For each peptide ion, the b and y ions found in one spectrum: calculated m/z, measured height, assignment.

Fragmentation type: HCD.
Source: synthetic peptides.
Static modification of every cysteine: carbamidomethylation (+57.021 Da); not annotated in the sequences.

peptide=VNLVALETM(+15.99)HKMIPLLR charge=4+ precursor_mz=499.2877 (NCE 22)
ion 214.119: 53 <b2>
ion 249.674: 3 <y4(2+)>
ion 327.203: 22 <b3>
ion 426.271: 3 <b4>
ion 462.253: 2 <y11(3+)>
ion 497.308: 3 <b5>
ion 498.340: 22 <y4>
ion 499.948: 30 <y12(3+)>
ion 523.627: 100 <y13(3+)>
ion 556.649: 59 <y14(3+)>
ion 577.830: 3 <y9(2+)>
ion 594.344: 100 <y15(3+)>
ion 628.354: 17 <y10(2+)>
ion 632.358: 66 <y16(3+)>
ion 692.876: 38 <y11(2+)>
ion 749.418: 23 <y12(2+)>
ion 784.936: 69 <y13(2+)>
ion 834.470: 20 <y14(2+)>

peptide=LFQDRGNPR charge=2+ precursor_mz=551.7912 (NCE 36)
ion 175.119: 33 <y1>
ion 261.160: 16 <b2>
ion 272.172: 31 <y2>
ion 300.172: 100 <y5(2+)>
ion 357.686: 6 <y6(2+)>
ion 386.215: 3 <y3>
ion 389.218: 1 <b3>
ion 421.715: 9 <y7(2+)>
ion 443.236: 29 <y4>
ion 495.249: 14 <y8(2+)>
ion 599.337: 4 <y5>
ion 660.346: 6 <b5>
ion 717.368: 4 <b6>
ion 831.411: 41 <b7>
ion 842.423: 2 <y7>
ion 928.464: 11 <b8>

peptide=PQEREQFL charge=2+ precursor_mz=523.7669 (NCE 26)
ion 132.102: 21 <y1>
ion 226.119: 40 <b2>
ion 279.170: 43 <y2>
ion 355.161: 8 <b3>
ion 384.685: 84 <b6(2+)>
ion 458.220: 100 <b7(2+)>
ion 511.262: 5 <b4>
ion 640.305: 15 <b5>
ion 692.373: 10 <y5>
ion 768.363: 66 <b6>
ion 821.415: 72 <y6>
ion 915.432: 28 <b7>
ion 949.474: 61 <y7>

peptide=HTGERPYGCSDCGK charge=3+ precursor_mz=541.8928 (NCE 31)
ion 147.113: 14 <y1>
ion 204.134: 14 <y2>
ion 239.114: 18 <b2>
ion 364.165: 43 <y3>
ion 529.727: 4 <b9(2+)>
ion 566.224: 4 <y5>
ion 573.243: 4 <b10(2+)>
ion 600.250: 4 <y10(2+)>
ion 630.757: 14 <b11(2+)>
ion 664.772: 4 <y11(2+)>
ion 693.282: 54 <y12(2+)>
ion 710.772: 7 <b12(2+)>
ion 739.283: 14 <b13(2+)>
ion 743.806: 100 <y13(2+)>
ion 783.276: 7 <y7>
ion 1043.392: 7 <y9>

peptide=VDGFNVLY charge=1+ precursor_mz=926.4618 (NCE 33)
ion 182.081: 2 <y1>
ion 215.103: 8 <b2>
ion 272.124: 19 <b3>
ion 295.165: 10 <y2>
ion 419.193: 13 <b4>
ion 533.235: 100 <b5>
ion 632.304: 39 <b6>
ion 745.388: 7 <b7>

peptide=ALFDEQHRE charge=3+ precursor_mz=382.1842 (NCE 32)
ion 185.128: 12 <b2>
ion 304.162: 36 <y2>
ion 349.664: 9 <y5(2+)>
ion 407.178: 34 <y6(2+)>
ion 441.220: 66 <y3>
ion 480.712: 30 <y7(2+)>
ion 569.279: 61 <y4>
ion 698.322: 68 <y5>
ion 813.349: 100 <y6>
ion 960.417: 6 <y7>

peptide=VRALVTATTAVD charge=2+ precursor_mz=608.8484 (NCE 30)
ion 134.045: 14 <y1>
ion 233.113: 41 <y2>
ion 304.150: 3 <y3>
ion 320.711: 2 <b6(2+)>
ion 327.214: 2 <b3>
ion 356.229: 11 <b7(2+)>
ion 405.198: 3 <y4>
ion 406.753: 6 <b8(2+)>
ion 457.277: 5 <b9(2+)>
ion 492.795: 2 <b10(2+)>
ion 539.366: 12 <b5>
ion 640.414: 8 <b6>
ion 711.451: 20 <b7>
ion 812.499: 16 <b8>
ion 913.547: 19 <b9>
ion 984.584: 100 <b10>
ion 1083.652: 3 <b11>

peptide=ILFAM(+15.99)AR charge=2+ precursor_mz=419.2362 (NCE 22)
ion 227.175: 31 <b2>
ion 306.152: 10 <y5(2+)>
ion 362.694: 5 <y6(2+)>
ion 374.244: 1 <b3>
ion 393.191: 3 <y3>
ion 464.229: 14 <y4>
ion 611.297: 100 <y5>
ion 724.381: 15 <y6>

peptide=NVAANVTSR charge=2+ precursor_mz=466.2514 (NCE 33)
ion 175.119: 7 <y1>
ion 214.119: 23 <b2>
ion 262.151: 3 <y2>
ion 285.156: 8 <b3>
ion 356.193: 3 <b4>
ion 363.199: 8 <y3>
ion 462.267: 5 <y4>
ion 576.310: 13 <y5>
ion 647.347: 30 <y6>
ion 718.384: 100 <y7>
ion 817.453: 2 <y8>

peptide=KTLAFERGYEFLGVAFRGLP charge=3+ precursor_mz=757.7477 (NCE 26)
ion 116.071: 29 <y1>
ion 230.150: 7 <b2>
ion 414.271: 4 <b4>
ion 442.277: 3 <y4>
ion 533.788: 9 <b9(2+)>
ion 589.346: 13 <y5>
ion 598.309: 20 <b10(2+)>
ion 660.383: 33 <y6>
ion 671.843: 29 <b11(2+)>
ion 728.385: 70 <b12(2+)>
ion 756.896: 22 <b13(2+)>
ion 759.451: 13 <y7>
ion 791.430: 5 <y14(2+)>
ion 806.430: 24 <b14(2+)>
ion 816.473: 75 <y8>
ion 841.949: 9 <b15(2+)>
ion 855.952: 9 <y15(2+)>
ion 929.486: 31 <y16(2+)>
ion 965.005: 36 <y17(2+)>
ion 1021.547: 72 <y18(2+)>
ion 1022.044: 61 <b18(2+)>
ion 1066.568: 4 <b9>
ion 1072.070: 100 <y19(2+)>
ion 1076.625: 6 <y10>
ion 1078.586: 33 <b19(2+)>
ion 1195.611: 4 <b10>

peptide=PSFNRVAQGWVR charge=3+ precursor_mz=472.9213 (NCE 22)
ion 175.119: 2 <y1>
ion 185.092: 9 <b2>
ion 301.656: 2 <b5(2+)>
ion 351.190: 2 <b6(2+)>
ion 386.709: 5 <b7(2+)>
ion 450.738: 5 <b8(2+)>
ion 479.249: 1 <b9(2+)>
ion 486.280: 1 <y8(2+)>
ion 517.288: 7 <y4>
ion 543.302: 8 <y9(2+)>
ion 602.305: 1 <b5>
ion 616.836: 56 <y10(2+)>
ion 645.347: 5 <y5>
ion 660.352: 100 <y11(2+)>
ion 716.384: 3 <y6>
ion 772.410: 1 <b7>